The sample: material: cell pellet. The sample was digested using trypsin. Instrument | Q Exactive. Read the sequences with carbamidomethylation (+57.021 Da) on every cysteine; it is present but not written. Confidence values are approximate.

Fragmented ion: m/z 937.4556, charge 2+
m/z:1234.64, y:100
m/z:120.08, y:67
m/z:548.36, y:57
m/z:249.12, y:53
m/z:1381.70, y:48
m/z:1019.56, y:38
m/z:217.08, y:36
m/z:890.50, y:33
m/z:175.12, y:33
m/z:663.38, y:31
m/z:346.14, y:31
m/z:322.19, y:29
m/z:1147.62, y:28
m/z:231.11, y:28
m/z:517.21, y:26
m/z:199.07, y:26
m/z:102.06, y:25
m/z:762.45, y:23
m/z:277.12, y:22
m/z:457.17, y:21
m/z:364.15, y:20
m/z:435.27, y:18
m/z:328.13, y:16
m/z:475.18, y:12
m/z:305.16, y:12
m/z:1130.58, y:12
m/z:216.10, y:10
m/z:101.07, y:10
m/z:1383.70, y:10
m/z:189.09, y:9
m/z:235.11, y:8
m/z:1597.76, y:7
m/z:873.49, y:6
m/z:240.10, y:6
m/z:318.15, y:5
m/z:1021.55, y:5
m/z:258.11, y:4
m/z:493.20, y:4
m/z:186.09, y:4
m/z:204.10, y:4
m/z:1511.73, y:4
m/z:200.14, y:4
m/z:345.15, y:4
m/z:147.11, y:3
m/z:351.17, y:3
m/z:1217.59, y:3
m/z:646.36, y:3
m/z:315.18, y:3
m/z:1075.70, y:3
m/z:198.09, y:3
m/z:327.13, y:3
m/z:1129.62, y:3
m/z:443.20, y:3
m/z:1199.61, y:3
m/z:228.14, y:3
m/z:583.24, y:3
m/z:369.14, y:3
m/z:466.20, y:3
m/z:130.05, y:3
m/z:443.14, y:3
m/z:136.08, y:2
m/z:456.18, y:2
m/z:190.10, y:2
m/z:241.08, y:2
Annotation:
101.07: immonium Q
102.06: a1
120.08: immonium F
175.12: y1
189.09: internal SE-CO
198.09: internal SQ-H2O
199.07: internal SE-H2O
200.14: internal QV-CO
216.10: internal SQ
217.08: internal SE
228.14: internal QV
235.11: internal FS
240.10: internal QE-H2O
249.12: a2
258.11: internal QE
277.12: b2
305.16: y2-NH3
322.19: y2
346.14: b3-H2O
364.15: b3
435.27: y3
475.18: b4-H2O
493.20: b4
548.36: y4
646.36: y5-NH3
663.38: y5
762.45: y6
873.49: y7-NH3
890.50: y7
1019.56: y8
1130.58: y9-NH3
1147.62: y9
1234.64: y10
1381.70: y11
Proposed sequence: EFSEFSQEQVDLIFR (99%)
Molecular formula: C85H124N20O28
Calculated monoisotopic mass: 1872.8894 Da
Precursor error: +3.9 ppm
Backbone bonds with an ion: 13 of 14
Protein: Aldehyde-alcohol dehydrogenase (adhE, A0A0B7H3C5)
Position in protein: 22-36
Stretches of unproven order: E1-F2